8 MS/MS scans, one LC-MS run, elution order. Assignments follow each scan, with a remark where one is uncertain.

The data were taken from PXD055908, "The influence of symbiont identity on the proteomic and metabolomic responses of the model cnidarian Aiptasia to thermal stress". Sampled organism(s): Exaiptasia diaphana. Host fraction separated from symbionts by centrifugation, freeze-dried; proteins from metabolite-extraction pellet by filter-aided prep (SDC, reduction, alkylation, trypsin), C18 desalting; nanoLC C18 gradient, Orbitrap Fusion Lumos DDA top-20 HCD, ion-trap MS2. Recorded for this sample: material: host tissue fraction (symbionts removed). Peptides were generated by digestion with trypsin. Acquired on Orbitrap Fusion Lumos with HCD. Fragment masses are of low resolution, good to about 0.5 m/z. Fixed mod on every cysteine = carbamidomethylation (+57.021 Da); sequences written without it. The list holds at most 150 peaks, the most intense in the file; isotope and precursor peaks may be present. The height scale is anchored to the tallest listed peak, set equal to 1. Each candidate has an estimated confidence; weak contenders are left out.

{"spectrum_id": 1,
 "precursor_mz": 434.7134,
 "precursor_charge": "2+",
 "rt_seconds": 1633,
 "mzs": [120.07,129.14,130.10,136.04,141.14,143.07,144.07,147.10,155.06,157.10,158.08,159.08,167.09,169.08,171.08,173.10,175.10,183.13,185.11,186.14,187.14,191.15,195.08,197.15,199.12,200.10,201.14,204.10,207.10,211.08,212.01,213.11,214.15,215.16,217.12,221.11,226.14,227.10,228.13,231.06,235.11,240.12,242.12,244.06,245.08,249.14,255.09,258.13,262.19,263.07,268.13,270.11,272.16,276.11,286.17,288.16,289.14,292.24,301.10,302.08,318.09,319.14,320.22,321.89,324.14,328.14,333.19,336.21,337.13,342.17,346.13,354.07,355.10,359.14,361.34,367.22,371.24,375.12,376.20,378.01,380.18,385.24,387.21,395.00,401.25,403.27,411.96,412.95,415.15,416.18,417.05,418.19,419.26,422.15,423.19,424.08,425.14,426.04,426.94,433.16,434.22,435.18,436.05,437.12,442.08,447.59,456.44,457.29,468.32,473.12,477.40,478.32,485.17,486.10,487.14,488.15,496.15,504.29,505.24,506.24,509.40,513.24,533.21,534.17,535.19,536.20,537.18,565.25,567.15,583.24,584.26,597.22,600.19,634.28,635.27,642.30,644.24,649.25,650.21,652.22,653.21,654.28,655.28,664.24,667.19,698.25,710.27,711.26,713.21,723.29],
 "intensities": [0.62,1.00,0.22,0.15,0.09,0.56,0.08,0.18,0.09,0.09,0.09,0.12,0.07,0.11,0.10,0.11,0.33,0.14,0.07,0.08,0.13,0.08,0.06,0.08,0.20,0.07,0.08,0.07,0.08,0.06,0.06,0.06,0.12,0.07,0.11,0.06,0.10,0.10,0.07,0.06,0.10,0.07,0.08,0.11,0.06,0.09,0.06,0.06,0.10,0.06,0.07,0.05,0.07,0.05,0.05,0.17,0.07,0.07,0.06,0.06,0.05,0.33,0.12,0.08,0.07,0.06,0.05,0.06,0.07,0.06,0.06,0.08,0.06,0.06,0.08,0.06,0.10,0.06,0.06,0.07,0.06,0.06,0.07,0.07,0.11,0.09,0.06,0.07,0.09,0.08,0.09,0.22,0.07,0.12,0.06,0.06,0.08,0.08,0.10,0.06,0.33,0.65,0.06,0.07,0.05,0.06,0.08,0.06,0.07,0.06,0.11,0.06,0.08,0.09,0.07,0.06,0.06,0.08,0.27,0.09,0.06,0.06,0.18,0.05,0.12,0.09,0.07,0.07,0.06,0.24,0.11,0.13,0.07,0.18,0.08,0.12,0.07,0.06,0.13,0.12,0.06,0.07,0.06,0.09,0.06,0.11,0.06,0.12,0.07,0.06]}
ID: ESFSVGSR
How sure: fairly confident, 95%
Calculated mass: 867.4086 Da | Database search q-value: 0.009
Ion assignments:
120.07,imm(F)
157.10,y1-H2O+
175.10,y1+
199.12,b2-H2O+
217.12,b2+
262.19,y2+
319.14,y3+
346.13,b3-H2O+
418.19,y4+
419.26,y4+ M+1
505.24,y5+
506.24,y5+ M+1
652.22,y6+
653.21,y6+ M+1

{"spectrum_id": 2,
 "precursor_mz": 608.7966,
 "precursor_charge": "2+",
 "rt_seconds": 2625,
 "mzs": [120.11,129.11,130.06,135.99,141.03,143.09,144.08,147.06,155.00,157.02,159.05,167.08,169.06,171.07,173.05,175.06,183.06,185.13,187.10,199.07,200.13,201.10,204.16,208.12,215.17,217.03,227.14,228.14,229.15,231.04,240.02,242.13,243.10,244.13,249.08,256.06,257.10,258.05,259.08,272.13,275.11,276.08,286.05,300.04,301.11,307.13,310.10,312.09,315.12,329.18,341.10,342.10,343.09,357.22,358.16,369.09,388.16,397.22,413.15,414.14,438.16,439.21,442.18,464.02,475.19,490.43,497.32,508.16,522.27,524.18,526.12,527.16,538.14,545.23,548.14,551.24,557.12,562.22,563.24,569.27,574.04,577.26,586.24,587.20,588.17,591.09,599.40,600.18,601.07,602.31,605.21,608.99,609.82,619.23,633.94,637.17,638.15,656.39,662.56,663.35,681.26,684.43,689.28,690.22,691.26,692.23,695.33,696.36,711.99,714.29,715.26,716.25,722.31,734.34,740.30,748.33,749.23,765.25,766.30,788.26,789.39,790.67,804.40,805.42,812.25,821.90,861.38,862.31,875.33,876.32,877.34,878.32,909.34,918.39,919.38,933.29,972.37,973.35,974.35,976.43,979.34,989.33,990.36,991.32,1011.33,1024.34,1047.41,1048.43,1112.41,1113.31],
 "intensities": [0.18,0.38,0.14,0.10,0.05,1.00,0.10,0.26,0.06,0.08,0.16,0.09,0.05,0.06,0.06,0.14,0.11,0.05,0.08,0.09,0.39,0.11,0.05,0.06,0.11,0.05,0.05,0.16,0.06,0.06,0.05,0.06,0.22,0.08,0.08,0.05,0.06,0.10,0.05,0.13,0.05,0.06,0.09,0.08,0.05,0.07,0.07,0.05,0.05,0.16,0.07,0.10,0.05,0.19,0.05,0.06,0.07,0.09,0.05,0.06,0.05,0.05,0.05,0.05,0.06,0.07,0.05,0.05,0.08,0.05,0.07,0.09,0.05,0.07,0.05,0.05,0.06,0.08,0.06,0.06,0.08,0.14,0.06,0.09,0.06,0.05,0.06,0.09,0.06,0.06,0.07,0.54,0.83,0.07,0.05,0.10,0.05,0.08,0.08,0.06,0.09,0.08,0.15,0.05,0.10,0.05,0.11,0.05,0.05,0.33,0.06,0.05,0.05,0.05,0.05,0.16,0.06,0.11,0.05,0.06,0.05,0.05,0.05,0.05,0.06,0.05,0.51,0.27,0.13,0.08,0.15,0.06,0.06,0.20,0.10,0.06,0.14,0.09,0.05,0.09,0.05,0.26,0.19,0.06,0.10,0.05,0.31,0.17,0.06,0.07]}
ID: NLNSVYESYK
How sure: fairly confident, 90%
Calculated mass: 1215.5772 Da | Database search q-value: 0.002 | Organism: Exaiptasia diaphana
Ion assignments:
129.11,y1-H2O+
135.99,imm(Y)
147.06,y1+
200.13,a2+
228.14,b2+
310.10,y2+
342.10,b3+
397.22,y3+
526.12,y4+
689.28,y5+
690.22,y5+ M+1
691.26,b6+
692.23,b6+ M+1
788.26,y6+
875.33,y7+
876.32,y7+ M+1
972.37,y8-NH3+
973.35,y8-NH3+ M+1
989.33,y8+
990.36,y8+ M+1

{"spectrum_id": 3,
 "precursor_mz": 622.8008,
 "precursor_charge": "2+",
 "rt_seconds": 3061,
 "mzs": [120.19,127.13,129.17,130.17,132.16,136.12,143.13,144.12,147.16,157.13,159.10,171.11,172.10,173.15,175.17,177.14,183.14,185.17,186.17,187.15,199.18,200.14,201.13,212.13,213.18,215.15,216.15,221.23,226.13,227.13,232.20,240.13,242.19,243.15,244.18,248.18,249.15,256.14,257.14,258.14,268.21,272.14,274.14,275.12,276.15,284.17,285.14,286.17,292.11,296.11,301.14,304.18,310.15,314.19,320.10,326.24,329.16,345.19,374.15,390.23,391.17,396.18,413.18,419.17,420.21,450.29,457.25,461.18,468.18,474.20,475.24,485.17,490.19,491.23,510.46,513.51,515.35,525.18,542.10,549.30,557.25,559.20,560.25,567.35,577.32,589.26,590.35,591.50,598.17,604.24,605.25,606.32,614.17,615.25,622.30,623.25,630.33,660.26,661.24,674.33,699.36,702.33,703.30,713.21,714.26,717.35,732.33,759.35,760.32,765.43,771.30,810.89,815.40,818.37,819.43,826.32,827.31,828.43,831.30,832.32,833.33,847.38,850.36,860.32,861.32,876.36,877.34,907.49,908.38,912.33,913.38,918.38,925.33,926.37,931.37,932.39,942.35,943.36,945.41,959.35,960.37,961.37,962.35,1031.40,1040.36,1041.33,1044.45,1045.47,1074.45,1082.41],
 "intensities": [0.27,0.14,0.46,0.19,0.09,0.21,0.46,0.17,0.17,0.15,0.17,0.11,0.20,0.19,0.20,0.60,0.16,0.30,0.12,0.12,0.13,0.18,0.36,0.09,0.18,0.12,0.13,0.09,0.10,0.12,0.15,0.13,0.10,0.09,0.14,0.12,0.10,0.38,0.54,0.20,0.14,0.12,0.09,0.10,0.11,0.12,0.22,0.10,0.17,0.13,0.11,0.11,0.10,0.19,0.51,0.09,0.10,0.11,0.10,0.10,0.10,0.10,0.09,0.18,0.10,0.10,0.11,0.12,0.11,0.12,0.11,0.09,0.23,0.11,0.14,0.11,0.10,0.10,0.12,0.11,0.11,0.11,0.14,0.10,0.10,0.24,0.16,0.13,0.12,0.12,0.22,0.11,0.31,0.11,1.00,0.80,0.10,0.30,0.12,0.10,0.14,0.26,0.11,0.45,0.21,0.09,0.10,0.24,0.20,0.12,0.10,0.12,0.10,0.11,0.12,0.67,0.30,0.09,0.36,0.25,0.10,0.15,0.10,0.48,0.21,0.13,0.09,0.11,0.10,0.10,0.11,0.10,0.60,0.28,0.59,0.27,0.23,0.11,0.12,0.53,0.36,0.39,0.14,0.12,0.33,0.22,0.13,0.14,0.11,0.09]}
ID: EALEM[Oxidation]IGSNHK
How sure: doubtful, 35%
Ion assignments:
147.16,y1+
201.13,b2+
284.17,y2+
296.11,b3-H2O+
314.19,b3+
485.17,y4+
542.10,y5+
614.17,prec-H2O++
847.38,b8+
931.37,y8+
932.39,y8+ M+1
961.37,b9+
962.35,b9+ M+1
1044.45,y9+

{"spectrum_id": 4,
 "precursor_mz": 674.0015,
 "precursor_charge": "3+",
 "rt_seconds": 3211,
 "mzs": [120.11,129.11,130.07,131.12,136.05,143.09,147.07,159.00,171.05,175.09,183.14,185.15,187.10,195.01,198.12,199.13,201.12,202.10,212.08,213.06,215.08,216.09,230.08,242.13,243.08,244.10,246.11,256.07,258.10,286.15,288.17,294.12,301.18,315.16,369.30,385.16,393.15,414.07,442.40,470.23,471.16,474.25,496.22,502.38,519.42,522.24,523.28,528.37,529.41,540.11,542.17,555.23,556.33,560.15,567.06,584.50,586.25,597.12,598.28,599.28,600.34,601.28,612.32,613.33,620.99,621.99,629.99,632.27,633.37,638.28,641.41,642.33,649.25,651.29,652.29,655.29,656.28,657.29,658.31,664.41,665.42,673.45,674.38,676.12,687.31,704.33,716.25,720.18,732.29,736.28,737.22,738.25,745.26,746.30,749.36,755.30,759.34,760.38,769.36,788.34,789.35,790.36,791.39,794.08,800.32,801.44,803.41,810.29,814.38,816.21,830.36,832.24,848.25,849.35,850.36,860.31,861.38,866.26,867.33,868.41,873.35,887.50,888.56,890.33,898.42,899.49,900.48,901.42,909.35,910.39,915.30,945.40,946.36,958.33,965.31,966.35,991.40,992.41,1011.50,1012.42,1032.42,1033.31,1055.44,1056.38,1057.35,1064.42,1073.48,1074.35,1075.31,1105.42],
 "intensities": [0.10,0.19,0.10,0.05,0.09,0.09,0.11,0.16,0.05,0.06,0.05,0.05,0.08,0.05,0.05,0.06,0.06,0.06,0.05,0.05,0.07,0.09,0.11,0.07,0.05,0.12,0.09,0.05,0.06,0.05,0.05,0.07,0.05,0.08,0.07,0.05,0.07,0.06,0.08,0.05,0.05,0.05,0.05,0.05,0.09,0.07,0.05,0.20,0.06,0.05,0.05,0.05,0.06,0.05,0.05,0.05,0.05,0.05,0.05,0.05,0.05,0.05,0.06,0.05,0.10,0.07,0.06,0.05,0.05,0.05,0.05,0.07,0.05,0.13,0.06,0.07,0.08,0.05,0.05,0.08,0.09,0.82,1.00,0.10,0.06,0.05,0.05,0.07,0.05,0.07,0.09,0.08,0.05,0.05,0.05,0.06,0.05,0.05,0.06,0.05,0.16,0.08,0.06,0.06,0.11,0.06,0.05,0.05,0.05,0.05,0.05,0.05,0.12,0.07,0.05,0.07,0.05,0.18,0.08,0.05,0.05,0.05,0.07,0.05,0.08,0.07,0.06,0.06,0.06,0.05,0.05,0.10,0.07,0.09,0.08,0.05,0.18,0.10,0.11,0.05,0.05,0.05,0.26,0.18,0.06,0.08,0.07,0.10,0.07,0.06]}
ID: GHVVEESQVPGTPM[Oxidation]FYVK
How sure: confident, 99%
Calculated mass: 2018.9772 Da | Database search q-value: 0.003 | Organism: Exaiptasia diaphana
Ion assignments:
120.11,imm(F)
136.05,imm(Y)
147.07,y1+
195.01,b2+
246.11,y2+
294.12,b3+
393.15,b4+
522.24,b5+
528.37,y9++
556.33,y4+
651.29,b6+
652.29,b6+ M+1
800.32,y6+
801.44,y6+ M+1
814.38,y14++
866.26,b8+
867.33,b8+ M+1
901.42,y7+
958.33,y8+
965.31,b9+
966.35,b9+ M+1
1055.44,y9+
1056.38,y9+ M+1

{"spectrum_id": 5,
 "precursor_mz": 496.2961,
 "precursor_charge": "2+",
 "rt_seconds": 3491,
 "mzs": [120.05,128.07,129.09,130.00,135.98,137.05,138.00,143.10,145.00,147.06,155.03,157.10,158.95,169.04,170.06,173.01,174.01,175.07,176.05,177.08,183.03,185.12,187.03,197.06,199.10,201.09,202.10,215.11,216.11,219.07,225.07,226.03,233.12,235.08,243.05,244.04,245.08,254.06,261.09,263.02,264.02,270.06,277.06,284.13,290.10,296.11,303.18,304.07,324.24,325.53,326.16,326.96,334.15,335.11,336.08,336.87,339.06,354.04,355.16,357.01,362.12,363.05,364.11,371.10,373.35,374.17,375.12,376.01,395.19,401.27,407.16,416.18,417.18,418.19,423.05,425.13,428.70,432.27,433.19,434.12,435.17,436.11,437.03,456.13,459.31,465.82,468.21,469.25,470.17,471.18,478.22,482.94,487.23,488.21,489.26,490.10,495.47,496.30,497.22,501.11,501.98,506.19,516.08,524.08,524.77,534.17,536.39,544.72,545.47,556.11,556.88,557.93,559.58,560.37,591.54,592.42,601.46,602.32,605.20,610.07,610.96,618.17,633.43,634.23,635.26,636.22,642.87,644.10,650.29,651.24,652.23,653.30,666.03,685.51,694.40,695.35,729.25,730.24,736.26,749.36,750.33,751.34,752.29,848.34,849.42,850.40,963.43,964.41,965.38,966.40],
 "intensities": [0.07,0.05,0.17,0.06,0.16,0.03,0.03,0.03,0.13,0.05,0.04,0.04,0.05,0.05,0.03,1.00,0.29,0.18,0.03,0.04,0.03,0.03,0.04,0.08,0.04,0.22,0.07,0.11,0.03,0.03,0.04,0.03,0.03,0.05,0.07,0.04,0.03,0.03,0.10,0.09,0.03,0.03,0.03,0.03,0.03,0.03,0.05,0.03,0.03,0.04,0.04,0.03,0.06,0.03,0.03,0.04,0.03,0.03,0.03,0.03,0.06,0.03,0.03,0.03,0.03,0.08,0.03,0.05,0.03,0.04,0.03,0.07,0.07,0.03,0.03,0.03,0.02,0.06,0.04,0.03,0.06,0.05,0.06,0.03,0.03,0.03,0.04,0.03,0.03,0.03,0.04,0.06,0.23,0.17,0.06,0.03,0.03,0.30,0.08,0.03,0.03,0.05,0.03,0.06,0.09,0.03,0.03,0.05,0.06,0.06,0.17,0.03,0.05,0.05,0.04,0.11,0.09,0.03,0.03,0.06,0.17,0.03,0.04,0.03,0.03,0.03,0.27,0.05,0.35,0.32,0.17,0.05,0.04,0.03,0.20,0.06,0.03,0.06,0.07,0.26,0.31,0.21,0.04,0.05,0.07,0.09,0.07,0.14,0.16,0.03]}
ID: ELVYLLNK
How sure: fairly confident, 90%
Calculated mass: 990.5750 Da | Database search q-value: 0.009 | Organism: Exaiptasia diaphana
Ion assignments:
129.09,y1-H2O+
135.98,imm(Y)
147.06,y1+
215.11,a2+
225.07,b2-H2O+
261.09,y2+
374.17,y3+
375.12,y3+ M+1
650.29,y5+
749.36,y6+

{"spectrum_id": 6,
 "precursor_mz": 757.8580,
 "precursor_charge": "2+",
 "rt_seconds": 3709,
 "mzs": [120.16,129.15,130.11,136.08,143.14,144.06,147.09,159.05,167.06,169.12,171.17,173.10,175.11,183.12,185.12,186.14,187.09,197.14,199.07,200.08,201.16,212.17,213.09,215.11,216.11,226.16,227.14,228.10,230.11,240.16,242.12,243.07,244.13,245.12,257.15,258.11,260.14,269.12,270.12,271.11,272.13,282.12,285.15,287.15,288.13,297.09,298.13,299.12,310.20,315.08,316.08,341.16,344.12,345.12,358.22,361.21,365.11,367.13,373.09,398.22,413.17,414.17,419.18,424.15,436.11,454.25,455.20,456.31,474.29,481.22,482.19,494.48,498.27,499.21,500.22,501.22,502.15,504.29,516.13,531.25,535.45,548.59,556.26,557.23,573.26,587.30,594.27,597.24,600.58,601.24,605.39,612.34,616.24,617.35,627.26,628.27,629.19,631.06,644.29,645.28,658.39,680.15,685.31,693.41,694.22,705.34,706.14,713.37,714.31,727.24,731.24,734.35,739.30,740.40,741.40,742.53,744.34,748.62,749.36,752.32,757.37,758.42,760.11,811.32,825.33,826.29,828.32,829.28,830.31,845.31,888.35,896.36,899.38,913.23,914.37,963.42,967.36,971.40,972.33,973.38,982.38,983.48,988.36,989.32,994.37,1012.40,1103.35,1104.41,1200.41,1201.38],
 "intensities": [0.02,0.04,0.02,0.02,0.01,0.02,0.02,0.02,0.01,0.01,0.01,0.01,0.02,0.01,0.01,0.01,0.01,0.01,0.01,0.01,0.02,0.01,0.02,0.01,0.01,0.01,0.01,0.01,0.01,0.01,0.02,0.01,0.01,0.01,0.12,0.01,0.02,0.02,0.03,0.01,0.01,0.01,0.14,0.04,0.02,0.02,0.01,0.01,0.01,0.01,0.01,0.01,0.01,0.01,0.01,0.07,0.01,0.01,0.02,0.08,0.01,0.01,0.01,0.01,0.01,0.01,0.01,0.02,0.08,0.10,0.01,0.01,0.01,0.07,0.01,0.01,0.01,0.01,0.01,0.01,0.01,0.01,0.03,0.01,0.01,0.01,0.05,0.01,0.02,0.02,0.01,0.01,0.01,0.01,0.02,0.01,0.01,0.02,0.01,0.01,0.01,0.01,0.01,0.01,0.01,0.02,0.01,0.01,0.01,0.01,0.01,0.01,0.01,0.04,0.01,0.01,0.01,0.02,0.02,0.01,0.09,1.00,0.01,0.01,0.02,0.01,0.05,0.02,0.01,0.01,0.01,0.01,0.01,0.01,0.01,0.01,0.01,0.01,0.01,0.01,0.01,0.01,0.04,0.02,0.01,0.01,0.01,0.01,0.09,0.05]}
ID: QWPDCPSINEIR
How sure: confident, 99%
Calculated mass: 1513.6984 Da | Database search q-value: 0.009 | Organism: Exaiptasia diaphana
Ion assignments:
159.05,imm(W)
175.11,y1+
270.12,y2-H2O+
287.15,a2+
297.09,b2-H2O+
315.08,b2+
499.21,a4+
531.25,y4+
627.26,y5-NH3+
644.29,y5+
731.24,y6+
748.62,prec-H2O++
811.32,y7-NH3+
828.32,y7+
829.28,y7+ M+1
967.36,b8-NH3+
971.40,y8-NH3+
988.36,y8+
989.32,y8+ M+1
1103.35,y9+
1104.41,y9+ M+1
1200.41,y10+
1201.38,y10+ M+1

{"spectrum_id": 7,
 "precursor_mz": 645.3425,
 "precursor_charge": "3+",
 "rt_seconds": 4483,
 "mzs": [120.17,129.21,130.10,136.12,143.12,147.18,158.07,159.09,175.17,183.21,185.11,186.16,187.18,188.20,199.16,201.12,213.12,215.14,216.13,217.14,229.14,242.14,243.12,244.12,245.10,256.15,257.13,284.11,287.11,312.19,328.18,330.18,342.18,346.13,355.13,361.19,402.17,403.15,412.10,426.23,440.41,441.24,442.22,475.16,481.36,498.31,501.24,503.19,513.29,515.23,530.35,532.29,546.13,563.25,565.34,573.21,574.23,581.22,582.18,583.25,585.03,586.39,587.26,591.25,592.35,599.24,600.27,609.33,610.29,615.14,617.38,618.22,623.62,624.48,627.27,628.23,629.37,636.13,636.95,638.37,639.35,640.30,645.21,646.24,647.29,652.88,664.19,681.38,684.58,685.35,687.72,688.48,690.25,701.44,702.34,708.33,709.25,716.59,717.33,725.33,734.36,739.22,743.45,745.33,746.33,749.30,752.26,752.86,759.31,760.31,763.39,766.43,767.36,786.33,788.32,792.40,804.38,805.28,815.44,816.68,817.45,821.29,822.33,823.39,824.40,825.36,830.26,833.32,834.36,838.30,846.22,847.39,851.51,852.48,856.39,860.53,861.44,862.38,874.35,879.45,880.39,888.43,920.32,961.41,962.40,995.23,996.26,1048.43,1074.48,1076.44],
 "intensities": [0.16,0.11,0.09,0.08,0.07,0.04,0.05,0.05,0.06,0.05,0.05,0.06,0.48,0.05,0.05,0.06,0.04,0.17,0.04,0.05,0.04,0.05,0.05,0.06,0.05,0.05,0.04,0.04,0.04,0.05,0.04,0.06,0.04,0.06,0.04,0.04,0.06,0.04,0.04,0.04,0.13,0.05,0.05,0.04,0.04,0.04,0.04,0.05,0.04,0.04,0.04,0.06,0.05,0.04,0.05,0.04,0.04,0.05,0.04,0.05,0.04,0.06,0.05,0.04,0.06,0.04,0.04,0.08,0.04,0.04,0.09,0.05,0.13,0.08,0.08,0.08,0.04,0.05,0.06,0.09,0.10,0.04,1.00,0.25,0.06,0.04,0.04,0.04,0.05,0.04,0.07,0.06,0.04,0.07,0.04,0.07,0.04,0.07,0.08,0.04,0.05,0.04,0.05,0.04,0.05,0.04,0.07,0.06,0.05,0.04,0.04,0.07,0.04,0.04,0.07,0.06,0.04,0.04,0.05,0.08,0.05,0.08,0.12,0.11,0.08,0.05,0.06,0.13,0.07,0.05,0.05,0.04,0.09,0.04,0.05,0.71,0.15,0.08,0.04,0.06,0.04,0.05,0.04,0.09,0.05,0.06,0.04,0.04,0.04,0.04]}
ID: TLSEEVSNLKSELETVR
How sure: confident, 99%
Calculated mass: 1933.0004 Da | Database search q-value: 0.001 | Organism: Exaiptasia diaphana
Ion assignments:
175.17,y1+
187.18,a2+
215.14,b2+
617.38,y5+
618.22,y5+ M+1
638.37,y11++
639.35,prec-H2O+++
752.26,y13++
822.33,b15-H2O++ or b15-NH3++
833.32,y7+
834.36,y7+ M+1
860.53,y15++ or b8+
961.41,y8+
962.40,y8+ M+1

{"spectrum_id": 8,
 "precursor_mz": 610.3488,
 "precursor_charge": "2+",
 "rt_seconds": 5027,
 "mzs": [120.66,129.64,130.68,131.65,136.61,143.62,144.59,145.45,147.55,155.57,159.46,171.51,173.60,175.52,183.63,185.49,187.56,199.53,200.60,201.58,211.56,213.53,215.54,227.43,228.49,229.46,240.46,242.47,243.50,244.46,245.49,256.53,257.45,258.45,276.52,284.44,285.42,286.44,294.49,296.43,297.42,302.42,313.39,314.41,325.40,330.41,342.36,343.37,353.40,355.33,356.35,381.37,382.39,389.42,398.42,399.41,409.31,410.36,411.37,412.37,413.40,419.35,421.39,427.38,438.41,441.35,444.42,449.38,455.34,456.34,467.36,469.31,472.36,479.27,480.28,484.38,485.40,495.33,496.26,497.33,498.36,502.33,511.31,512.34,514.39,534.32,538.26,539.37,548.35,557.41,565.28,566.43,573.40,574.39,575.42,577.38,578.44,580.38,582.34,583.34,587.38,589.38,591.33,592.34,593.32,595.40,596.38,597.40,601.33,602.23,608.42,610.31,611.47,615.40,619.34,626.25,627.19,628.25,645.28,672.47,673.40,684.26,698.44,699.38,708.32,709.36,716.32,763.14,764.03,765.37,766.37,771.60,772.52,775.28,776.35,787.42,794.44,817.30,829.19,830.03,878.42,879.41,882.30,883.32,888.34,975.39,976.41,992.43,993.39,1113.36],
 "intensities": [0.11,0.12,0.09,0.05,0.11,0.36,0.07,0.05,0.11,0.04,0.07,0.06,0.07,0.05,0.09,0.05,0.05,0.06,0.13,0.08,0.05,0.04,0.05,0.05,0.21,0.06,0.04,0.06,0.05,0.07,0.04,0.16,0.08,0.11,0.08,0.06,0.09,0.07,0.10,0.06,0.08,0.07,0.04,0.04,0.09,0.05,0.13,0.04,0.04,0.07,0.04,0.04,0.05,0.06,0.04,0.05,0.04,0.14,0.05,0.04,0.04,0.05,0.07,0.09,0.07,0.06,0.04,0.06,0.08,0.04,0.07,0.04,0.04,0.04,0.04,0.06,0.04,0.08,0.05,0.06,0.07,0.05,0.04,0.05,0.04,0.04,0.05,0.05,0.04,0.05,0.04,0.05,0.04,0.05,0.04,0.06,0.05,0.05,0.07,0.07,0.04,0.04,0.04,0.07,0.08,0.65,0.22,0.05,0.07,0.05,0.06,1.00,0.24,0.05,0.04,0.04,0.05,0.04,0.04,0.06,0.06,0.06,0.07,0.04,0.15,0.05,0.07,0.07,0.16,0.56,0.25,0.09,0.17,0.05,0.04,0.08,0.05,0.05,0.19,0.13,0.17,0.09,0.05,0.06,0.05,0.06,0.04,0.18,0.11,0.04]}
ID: GGINLGLPGFFK
How sure: confident, 98%
Calculated mass: 1218.6761 Da | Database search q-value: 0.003
Ion assignments:
342.36,b4+
441.35,y3+
455.34,b5+
495.33,b6-NH3+
498.36,y4+
512.34,b6+
577.38,y5-H2O+
595.40,y5+
596.38,y5+ M+1
601.33,prec-H2O++
708.32,y6+
709.36,y6+ M+1
765.37,y7+
766.37,y7+ M+1
878.42,y8+
879.41,y8+ M+1
992.43,y9+
993.39,y9+ M+1